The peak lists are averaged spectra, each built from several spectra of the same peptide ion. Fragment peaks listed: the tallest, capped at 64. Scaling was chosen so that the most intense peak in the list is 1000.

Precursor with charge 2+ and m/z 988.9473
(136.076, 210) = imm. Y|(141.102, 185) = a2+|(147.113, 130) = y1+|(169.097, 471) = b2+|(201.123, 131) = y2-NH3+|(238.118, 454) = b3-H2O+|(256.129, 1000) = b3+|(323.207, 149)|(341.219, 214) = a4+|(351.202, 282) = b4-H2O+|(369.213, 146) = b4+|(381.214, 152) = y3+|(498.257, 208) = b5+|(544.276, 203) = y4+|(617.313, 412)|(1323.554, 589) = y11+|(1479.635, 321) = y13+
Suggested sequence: PASIEGVYTDNGNDYYAK (prob. 90%)
PTMs: none; Explained intensity: 89%; Source protein: Flagellin (fliC, P04949); Position in protein: 218-235

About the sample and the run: Organism(s): Escherichia coli. Frag. method: HCD.